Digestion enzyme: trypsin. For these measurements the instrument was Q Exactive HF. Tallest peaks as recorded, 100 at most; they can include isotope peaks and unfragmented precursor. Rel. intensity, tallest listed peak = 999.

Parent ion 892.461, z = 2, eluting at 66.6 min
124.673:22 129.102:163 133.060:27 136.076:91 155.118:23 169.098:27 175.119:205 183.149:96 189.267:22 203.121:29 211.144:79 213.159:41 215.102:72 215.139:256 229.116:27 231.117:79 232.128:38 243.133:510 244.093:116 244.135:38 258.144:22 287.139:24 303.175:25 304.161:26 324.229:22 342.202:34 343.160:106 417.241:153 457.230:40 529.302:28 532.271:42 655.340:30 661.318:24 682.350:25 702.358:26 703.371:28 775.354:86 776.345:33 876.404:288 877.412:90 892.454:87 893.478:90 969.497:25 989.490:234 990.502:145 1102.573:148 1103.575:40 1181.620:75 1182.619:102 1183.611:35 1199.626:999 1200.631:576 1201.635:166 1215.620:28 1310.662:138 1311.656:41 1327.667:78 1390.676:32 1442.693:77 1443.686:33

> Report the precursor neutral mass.
It is 1782.907 Da, since (m/z − 1.00728) × 2 gives that value.

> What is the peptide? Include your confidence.
LEVDQPILTNEDLER
Estimated probability: 99%
Other candidates: n/a

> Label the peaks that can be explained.
y10 = 1199.63, y10 13C = 1200.63, b2 = 243.13, y7 = 876.40, a2 = 215.14, y8 = 989.49, y1 = 175.12, y10 13C2 = 1201.64, y3 = 417.24, y9 = 1102.57, y8 13C = 990.50, y11-NH3 = 1310.66, DQ internal = 244.09, VDQ internal = 343.16, y10-H2O 13C = 1182.62, PI-CO internal = 183.15, y7 13C = 877.41, precursor^2 = 892.45, y6 = 775.35, PI internal = 211.14, y11 = 1327.67, y12 = 1442.69, y10-H2O = 1181.62, VD internal = 215.10, y4 = 532.27, y11-NH3 13C = 1311.66, y9 13C = 1103.58, b4 = 457.23, b2 13C = 244.14, b3 = 342.20, y12 13C = 1443.69, y11-H2O^2 = 655.34, EV internal = 229.12, y2 = 304.16, b6 = 682.35, y2-NH3 = 287.14, y5 = 661.32, PIL internal = 324.23

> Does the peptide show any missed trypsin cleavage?
There are none.

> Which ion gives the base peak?
The ion y10 accounts for m/z 1199.626: the last 10 residues (PILTNEDLER), charge 1+.

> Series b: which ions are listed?
b2, b3, b4 and b6.